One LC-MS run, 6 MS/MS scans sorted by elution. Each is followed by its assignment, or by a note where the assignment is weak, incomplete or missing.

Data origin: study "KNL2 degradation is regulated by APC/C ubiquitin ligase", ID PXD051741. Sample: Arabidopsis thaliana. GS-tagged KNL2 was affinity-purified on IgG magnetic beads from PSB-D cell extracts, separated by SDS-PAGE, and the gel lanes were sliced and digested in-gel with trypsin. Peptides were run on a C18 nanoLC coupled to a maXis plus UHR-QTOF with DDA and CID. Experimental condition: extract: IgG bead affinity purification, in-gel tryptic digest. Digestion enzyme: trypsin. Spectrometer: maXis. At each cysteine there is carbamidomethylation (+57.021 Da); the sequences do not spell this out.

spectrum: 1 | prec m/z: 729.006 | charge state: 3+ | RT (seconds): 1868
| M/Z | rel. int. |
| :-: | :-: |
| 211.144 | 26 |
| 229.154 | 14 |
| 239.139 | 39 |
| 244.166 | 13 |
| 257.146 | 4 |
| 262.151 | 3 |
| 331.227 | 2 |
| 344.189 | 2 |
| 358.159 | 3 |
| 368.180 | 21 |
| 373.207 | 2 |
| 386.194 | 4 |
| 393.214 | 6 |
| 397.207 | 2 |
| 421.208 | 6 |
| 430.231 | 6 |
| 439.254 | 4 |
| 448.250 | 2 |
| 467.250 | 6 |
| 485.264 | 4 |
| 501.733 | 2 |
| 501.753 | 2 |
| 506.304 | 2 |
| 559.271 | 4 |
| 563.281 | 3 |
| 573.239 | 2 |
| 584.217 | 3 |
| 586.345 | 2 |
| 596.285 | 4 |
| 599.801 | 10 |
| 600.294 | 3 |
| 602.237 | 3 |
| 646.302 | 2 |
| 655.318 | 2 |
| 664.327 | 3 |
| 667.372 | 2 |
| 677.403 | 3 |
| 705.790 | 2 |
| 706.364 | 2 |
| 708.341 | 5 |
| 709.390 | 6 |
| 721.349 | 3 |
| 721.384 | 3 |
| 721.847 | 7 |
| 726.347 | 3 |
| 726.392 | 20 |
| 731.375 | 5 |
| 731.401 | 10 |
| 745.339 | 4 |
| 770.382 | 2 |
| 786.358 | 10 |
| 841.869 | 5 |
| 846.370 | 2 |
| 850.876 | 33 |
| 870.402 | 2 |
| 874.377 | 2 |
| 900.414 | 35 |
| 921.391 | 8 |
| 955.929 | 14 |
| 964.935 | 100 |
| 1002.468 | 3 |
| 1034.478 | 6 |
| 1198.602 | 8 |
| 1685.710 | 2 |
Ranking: {"(+42.01)-TIEVEEDEPVKEGEEGEPK": "moderate"}
Ion assignments:
- 244.166: y2
- 373.207: y3
- 430.231: y4
- 559.271: y5
- 745.339: y7
- 874.377: y8
- 1002.468: y9
- 501.733: y9^2
- 1198.602: y11
- 599.801: y11^2
- 664.327: y12^2
- 721.847: y13^2
- 786.358: y14^2
- 850.876: y15^2
- 900.414: y16^2
- 964.935: y17^2
- 257.146: b2
- 386.194: b3
- 485.264: b4
- 655.318: y12-H2O^2
- 841.869: y15-H2O^2
- 955.929: y17-H2O^2
- 239.139: b2-H2O
- 368.180: b3-H2O
- 467.250: b4-H2O
- 596.285: b5-H2O
- 229.154: a2
- 358.159: internal EVE

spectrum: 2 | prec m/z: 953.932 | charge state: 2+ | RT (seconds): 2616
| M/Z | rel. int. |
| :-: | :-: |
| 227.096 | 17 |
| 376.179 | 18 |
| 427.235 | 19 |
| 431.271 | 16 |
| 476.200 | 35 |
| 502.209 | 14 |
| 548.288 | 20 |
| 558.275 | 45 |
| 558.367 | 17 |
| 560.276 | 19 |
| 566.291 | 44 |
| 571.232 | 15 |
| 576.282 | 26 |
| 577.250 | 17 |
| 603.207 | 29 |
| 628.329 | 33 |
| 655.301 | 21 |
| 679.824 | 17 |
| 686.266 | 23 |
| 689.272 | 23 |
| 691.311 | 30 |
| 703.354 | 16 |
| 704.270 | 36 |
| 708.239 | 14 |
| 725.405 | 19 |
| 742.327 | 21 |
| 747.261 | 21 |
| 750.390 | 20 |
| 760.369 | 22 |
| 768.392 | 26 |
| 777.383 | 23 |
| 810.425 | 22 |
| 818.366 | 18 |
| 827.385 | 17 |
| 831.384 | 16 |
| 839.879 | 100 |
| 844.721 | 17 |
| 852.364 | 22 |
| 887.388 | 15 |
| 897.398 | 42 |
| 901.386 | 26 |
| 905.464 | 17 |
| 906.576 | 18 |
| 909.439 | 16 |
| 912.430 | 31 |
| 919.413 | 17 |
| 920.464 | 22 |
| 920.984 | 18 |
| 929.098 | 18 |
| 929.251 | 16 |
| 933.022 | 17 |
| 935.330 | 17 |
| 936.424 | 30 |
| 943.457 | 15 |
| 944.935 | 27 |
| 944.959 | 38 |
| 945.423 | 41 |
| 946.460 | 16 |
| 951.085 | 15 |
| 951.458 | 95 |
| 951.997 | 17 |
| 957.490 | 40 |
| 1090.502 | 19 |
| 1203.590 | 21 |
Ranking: {"LN(+0.98)GSESDIGSWGHEYVR": "very high"}
Formula: C82H119N23O30; Calculated monoisotopic mass: 1905.8493 Da; Matched intensity: 29%
Ion assignments:
- 566.291: y4
- 703.354: y5
- 760.369: y6
- 946.460: y7
- 1090.502: y9
- 1203.590: y10
- 839.879: y15^2
- 897.398: y16^2
- 502.209: b5
- 704.270: b7
- 548.288: y4-H2O
- 571.232: b6-H2O
- 686.266: b7-H2O
- 944.935: p-H2O^2
- 945.423: p-NH3^2

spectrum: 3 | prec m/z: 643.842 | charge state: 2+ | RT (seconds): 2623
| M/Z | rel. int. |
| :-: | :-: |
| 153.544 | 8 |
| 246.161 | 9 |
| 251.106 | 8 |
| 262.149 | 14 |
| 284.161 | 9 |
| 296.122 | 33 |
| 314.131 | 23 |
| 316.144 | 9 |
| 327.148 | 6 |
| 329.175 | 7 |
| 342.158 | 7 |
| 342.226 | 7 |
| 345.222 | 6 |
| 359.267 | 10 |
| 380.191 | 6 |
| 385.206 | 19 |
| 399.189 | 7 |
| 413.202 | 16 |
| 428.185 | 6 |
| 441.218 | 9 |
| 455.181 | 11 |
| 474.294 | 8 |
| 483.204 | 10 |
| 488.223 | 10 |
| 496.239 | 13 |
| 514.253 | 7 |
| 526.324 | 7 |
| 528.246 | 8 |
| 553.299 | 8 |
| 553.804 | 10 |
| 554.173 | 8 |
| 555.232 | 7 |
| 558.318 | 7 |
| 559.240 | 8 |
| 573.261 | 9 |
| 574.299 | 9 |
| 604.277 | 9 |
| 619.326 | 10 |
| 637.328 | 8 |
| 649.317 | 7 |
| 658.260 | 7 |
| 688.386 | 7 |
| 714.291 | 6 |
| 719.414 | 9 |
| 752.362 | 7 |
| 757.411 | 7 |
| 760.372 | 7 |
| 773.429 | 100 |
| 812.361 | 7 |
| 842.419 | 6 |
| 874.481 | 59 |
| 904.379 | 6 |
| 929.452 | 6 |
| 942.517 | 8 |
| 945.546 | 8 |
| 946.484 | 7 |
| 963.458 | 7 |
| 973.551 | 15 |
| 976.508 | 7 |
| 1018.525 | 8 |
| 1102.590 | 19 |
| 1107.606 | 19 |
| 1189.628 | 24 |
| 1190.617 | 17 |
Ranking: {"PSEVTPSMLGLR": "very high"}
Formula: C55H95N15O18S; Calculated monoisotopic mass: 1285.6700 Da; Matched intensity: 43%
Ion assignments:
- 345.222: y3
- 773.429: y7
- 874.481: y8
- 973.551: y9
- 1102.590: y10
- 1189.628: y11
- 314.131: b3
- 413.202: b4
- 514.253: b5
- 296.122: b3-H2O
- 496.239: b5-H2O
- 385.206: a4

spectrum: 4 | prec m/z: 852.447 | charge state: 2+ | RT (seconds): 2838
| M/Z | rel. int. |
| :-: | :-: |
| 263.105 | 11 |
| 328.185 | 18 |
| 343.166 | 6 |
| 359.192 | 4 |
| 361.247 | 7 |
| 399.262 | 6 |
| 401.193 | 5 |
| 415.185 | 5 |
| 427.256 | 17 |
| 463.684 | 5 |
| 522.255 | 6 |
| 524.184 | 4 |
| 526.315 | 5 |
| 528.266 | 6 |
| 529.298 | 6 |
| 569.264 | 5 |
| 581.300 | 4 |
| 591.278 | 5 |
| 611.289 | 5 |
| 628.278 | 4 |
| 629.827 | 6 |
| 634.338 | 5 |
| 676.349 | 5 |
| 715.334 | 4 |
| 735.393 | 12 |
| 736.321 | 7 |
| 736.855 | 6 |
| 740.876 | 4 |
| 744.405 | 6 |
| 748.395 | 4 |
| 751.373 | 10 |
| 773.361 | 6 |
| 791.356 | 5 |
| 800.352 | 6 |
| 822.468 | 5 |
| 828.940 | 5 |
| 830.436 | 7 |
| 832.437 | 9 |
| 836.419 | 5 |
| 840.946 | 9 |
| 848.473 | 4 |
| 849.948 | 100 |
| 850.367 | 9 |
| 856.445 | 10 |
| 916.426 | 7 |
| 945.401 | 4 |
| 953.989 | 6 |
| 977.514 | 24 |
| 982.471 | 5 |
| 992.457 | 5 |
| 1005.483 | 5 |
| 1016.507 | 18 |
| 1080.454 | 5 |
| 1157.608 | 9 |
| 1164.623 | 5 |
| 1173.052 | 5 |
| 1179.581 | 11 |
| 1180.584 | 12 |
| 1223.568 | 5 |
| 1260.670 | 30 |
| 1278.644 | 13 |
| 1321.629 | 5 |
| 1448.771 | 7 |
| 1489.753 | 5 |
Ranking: {"IVDNPSVEITTDLASK isolated at M+2": "high"}
Formula: C73H124N18O28; Calculated monoisotopic mass: 1700.8832 Da; Matched intensity: 20%
Ion assignments:
- 634.338: y6
- 735.393: y7
- 848.473: y8
- 977.514: y9
- 1260.670: y12
- 1489.753: y14
- 328.185: b3
- 736.855: y14-NH3^2
- 522.255: b5-NH3
- 836.419: b8-H2O

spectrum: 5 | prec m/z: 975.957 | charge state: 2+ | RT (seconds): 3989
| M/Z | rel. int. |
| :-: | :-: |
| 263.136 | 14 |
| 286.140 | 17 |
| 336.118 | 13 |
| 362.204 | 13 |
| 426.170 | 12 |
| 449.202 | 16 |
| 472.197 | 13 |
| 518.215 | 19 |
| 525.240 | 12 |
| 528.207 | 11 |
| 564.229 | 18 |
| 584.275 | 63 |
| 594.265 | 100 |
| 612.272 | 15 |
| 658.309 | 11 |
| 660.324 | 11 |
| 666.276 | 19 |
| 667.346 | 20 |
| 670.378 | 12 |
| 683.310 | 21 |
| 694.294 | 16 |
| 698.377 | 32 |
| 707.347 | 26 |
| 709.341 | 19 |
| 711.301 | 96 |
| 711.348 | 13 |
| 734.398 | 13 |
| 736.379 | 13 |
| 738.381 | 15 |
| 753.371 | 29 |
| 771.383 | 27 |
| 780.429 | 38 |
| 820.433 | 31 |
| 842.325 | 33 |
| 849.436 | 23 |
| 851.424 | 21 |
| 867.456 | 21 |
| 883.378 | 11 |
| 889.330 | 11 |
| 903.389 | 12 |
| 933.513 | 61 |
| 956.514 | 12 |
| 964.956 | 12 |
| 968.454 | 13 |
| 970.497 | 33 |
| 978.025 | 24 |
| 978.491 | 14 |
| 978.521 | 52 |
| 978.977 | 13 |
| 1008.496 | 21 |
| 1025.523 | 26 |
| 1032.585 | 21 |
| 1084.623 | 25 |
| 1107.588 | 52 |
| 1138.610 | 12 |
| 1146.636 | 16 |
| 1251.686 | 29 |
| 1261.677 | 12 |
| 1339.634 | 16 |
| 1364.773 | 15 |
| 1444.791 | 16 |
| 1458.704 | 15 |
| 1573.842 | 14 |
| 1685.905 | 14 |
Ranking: {"LGDYYDDPMVLSYLER isolated at M+2": "moderate"}
Ion assignments:
- 667.346: y5
- 780.429: y6
- 1107.588: y9
- 286.140: b3
- 449.202: b4
- 612.272: b5
- 842.325: b7
- 660.324: y11-H2O^2
- 594.265: b5-H2O
- 584.275: a5
- 336.118: internal GDY

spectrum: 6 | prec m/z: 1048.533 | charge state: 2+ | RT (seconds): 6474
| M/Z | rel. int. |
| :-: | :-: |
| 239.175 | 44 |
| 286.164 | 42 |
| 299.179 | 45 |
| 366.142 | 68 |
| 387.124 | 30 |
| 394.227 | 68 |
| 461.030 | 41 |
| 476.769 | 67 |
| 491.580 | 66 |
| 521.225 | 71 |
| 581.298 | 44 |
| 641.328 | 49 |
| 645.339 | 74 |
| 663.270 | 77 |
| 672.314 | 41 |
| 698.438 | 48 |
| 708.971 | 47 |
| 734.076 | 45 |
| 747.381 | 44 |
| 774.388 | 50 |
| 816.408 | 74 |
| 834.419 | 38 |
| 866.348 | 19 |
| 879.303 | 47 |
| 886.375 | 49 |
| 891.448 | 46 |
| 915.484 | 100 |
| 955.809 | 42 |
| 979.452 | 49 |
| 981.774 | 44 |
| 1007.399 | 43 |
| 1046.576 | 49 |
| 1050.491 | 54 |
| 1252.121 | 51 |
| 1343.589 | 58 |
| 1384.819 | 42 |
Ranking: {"(+42.01)-YLSDILSVLALTMSADGER": "low"}
Ion assignments:
- 979.452: y9
- 1050.491: y10
- 521.225: b4
- 747.381: b6
- 834.419: b7
- 1046.576: b9
- 816.408: b7-H2O
- 915.484: b8-H2O